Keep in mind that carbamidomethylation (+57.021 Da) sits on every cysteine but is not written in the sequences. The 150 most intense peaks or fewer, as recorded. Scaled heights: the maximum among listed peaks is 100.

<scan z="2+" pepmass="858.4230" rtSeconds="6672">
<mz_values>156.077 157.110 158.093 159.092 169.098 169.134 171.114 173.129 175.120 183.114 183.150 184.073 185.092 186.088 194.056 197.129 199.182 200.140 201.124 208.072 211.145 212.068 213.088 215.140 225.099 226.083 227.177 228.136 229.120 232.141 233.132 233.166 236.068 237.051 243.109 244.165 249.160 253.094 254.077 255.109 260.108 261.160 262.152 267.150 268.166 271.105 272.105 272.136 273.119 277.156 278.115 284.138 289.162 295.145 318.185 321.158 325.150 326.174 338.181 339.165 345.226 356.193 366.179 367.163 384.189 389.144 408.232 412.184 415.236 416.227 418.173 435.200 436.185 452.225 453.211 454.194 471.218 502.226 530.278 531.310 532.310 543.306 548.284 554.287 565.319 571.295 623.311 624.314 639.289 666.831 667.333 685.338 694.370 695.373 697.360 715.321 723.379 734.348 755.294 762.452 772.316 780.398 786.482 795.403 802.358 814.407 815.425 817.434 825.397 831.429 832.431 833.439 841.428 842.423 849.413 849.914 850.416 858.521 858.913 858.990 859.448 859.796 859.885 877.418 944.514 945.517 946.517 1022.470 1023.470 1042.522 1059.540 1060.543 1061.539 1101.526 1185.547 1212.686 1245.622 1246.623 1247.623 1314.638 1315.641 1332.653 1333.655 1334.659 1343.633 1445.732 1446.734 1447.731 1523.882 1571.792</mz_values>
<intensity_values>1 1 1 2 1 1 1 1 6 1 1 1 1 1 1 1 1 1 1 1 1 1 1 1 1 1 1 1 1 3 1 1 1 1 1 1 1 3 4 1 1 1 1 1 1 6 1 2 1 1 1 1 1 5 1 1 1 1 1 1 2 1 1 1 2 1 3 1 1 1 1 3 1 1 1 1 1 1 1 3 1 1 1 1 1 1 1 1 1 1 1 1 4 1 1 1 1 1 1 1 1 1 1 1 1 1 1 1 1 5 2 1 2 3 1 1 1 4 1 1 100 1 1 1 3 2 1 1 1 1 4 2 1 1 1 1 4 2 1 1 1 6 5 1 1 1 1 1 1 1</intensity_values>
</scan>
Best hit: (ac)-NNLSWDIHYWIGR (confidence 55%) or another sequence or form (confidence 45%)
Marked peaks: y10 = 1332.65, b2 = 271.11, y1 = 175.12, y10 M+1 = 1333.66, y6 = 831.43, y8 = 1059.54, y9 = 1245.62, y5 = 694.37, b2-NH3 = 254.08, y7 = 944.51, b2-H2O = 253.09, y4 = 531.31, y2 = 232.14, y9 M+1 = 1246.62, y8 M+1 = 1060.54, y6 M+1 = 832.43, Imm-W = 159.09, y7 M+1 = 945.52, y3 = 345.23, b3 = 384.19, y5 M+1 = 695.37, y11 = 1445.73, y10 M+2 = 1334.66, y1-NH3 = 158.09, y11 M+1 = 1446.73, y9++ = 623.31, b4-H2O = 453.21, b3-H2O = 366.18, a3 = 356.19, NL-CO internal = 200.14, y4 M+1 = 532.31, y9 M+2 = 1247.62, b4-NH3 = 454.19, LS internal = 201.12, NL internal = 228.14, precursor-NH3++ = 849.91, b3-NH3 = 367.16, b4 = 471.22, b8 = 1022.47, y10-H2O M+1 = 1315.64, precursor-NH3++ M+1 = 850.42, y6-NH3 = 814.41, y10++ = 666.83, y10++ M+1 = 667.33, SWD internal = 389.14, y8 M+2 = 1061.54, y11 M+2 = 1447.73, b5-H2O = 639.29, IG internal = 171.11, y6 M+2 = 833.44, b9 = 1185.55, DI internal = 229.12, b2 M+1 = 272.11, a2 = 243.11, y8++ = 530.28, y10-H2O = 1314.64, y11++ = 723.38, precursor-H2O++ = 849.41, LS-H2O internal = 183.11, LS-CO internal = 173.13, y8-NH3 = 1042.52, y1-H2O = 157.11, y12++ = 780.40, b8 M+1 = 1023.47, y7 M+2 = 946.52, b11-NH3++ = 734.35

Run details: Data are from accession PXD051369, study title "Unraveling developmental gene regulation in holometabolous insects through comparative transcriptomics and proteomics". The biological material was derived from Bombyx mori. Experimental condition: material: whole animal; time: pupa, day 3 post-pupation; stage: pupa. The digestion used trypsin. Fragmentation was carried out by HCD, with Orbitrap Exploris 480 as the instrument.